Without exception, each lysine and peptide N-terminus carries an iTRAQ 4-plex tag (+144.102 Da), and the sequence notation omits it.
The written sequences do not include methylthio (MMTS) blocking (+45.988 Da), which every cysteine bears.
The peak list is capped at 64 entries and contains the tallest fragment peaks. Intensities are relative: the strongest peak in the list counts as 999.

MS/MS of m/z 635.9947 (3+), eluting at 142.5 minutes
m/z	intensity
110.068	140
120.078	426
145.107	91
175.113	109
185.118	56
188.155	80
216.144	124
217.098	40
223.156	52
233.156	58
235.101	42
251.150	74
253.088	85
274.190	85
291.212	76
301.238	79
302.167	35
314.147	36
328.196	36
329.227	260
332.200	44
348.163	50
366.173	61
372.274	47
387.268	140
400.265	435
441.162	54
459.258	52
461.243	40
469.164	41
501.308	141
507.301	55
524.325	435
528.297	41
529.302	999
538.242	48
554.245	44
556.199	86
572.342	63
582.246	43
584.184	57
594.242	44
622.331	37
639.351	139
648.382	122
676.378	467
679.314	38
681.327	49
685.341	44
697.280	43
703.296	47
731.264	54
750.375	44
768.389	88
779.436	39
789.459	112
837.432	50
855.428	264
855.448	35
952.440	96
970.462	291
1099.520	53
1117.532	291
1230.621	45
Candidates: {"ALAEFLFDSEDHLVR": 0.99}
Modified residues: only the fixed ones | Error: -6.9 ppm | Backbone bonds with an ion: 13 of 14 | Species: Acidithiobacillus ferrooxidans | Order taken from the database: V14-R15
What each peak is:
m/z 110.07: immonium H
m/z 120.08: immonium F
m/z 145.11: intact tag
m/z 188.16: a1
m/z 216.14: b1
m/z 223.16: internal HL-28
m/z 251.15: internal HL
m/z 274.19: y2
m/z 301.24: a2
m/z 329.23: b2
m/z 366.17: internal DHL
m/z 372.27: a3
m/z 387.27: y3
m/z 400.27: b3
m/z 469.16: internal SEDH
m/z 501.31: a4
m/z 507.30: y4-17
m/z 524.33: y4
m/z 529.30: b4
m/z 622.33: y5-17
m/z 639.35: y5
m/z 648.38: a5
m/z 676.38: b5
m/z 750.38: y6-18
m/z 768.39: y6
m/z 789.46: b6
m/z 837.43: y7-18
m/z 855.43: y7
m/z 952.44: y8-18
m/z 970.46: y8
m/z 1099.52: y9-18
m/z 1117.53: y9
m/z 1230.62: y10

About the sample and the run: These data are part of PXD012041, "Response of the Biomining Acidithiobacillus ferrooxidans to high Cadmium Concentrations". The sample analysed here came from Acidithiobacillus ferrooxidans ATCC 53993. Conditions of this sample: strain: ATCC 53993; material: cells; itraq mix: control (114), adapted to 100 mM CdSO4 (115), 60 min shock in 75 mM CdSO4 (116). Proteolysis was carried out with trypsin. Measured on TripleTOF 5600.